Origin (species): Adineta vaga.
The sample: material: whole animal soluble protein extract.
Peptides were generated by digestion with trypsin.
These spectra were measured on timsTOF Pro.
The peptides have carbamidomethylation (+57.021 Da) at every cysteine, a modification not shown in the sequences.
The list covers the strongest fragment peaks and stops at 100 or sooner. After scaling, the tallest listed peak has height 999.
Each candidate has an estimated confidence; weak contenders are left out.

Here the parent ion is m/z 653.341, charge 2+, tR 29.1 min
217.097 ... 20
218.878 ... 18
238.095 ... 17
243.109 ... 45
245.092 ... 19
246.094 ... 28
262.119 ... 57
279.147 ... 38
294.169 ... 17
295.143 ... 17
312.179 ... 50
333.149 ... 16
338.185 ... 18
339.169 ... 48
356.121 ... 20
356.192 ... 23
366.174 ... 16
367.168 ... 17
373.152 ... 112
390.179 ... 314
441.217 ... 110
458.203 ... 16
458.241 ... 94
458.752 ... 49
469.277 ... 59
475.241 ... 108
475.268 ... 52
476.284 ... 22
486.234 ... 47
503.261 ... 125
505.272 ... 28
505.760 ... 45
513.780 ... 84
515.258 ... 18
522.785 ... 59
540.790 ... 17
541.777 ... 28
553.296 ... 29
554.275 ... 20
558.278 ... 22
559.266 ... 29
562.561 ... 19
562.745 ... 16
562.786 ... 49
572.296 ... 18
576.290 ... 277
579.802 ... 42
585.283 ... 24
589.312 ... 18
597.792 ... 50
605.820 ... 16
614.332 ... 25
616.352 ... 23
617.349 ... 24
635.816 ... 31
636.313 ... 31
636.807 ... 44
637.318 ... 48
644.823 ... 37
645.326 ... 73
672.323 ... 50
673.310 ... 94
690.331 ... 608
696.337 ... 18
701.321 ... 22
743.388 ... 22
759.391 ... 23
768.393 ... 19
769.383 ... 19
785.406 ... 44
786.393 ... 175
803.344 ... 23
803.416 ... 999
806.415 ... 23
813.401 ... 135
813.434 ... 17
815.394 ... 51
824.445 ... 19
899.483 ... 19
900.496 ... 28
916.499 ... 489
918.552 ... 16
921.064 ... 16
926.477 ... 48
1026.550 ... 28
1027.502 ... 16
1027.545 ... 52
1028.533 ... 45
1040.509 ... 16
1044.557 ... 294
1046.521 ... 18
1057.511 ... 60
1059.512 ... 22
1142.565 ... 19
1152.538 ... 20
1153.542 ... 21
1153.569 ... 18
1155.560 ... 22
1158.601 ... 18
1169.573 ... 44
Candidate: FNQILNTYHR, 99%
Modified residues: none
Elemental formula: C59H88N18O16
Monoisotopic mass: 1304.6626 Da
Bond coverage: 8 of 9
From protein: F-box domain-containing protein (EDS130_LOCUS34588, A0A815JCC1)
Position in protein: 35-44
Order taken from the database: H9-R10
Interpreted peaks: 243.109 = NQ internal, 245.092 = b2-NH3, 262.119 = b2, 294.169 = y2-H2O, 312.179 = y2, 356.192 = NQI internal, 373.152 = b3-NH3, 390.179 = b3, 458.752 = y7++, 469.277 = NQIL internal, 475.241 = y3, 475.268 = a4, 486.234 = b4-NH3, 503.261 = b4, 513.780 = y8-H2O++, 522.785 = y8++, 558.278 = y4-H2O, 559.266 = y4-NH3, 576.290 = y4, 579.802 = y9++, 616.352 = b5, 644.823 = p-NH3++, 672.323 = y5-H2O, 673.310 = y5-NH3, 690.331 = y5, 785.406 = y6-H2O, 786.393 = y6-NH3, 803.416 = y6, 813.434 = b7-H2O, 899.483 = y7-NH3, 916.499 = y7, 1026.550 = y8-H2O, 1044.557 = y8, 1158.601 = y9